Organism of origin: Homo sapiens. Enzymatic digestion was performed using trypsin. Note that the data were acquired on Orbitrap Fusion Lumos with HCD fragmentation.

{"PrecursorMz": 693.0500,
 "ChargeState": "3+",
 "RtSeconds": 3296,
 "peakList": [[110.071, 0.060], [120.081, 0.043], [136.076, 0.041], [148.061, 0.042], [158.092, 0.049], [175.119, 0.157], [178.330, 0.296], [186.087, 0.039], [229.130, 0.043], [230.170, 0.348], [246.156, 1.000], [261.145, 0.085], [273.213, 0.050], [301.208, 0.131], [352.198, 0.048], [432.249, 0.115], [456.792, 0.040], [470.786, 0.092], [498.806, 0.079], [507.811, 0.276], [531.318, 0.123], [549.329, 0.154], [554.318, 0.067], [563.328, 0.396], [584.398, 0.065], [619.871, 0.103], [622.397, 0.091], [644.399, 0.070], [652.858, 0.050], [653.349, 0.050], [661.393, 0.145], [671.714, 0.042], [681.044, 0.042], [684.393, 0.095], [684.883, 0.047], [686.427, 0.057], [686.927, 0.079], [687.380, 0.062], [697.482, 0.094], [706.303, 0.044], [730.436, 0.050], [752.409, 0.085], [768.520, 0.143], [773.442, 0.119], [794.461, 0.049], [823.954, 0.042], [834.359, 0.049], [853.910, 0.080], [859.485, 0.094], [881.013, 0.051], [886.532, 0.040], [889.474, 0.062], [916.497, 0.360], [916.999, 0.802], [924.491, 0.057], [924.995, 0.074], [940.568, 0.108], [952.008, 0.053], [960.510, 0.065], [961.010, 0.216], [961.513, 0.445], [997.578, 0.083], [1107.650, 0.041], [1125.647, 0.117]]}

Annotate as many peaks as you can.
| m/z | ion |
|---|---|
| 175.119 | y1 |
| 246.156 | y2 |
| 706.303 | y6 |
| 834.359 | y7 |
| 652.858 | y9 2+ |
| 301.208 | b1 |
| 432.249 | b2 |
| 531.318 | b3 |
| 644.399 | b4 |
| 773.442 | b5 |
| 886.532 | b6 |
| 622.397 | b7 2+ |
| 686.427 | b8 2+ |
| 794.461 | b10 2+ |
| 916.497 | b12 2+ |
| 952.008 | b13 2+ |
| 158.092 | y1-NH3 |
| 229.130 | y2-NH3 |
| 273.213 | a1 |
| 687.380 | parent-NH3 3+ |
| 230.170 | cleaved tag |
| 686.927 | b8 2+ 13C |

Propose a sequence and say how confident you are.
- (tmt)-AMVLELK(tmt)QSEEDAR 99%

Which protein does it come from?
NEDD8 ultimate buster 1 (NUB1, Q9Y5A7), residues 153 to 166.

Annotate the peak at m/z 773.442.
That's b5 at m/z 773.442, in other words the first 5 residues (AMVLE), charge 1+.

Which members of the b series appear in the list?
b1, b2, b3, b4, b5, b6, b7, b8, b10, b12 and b13.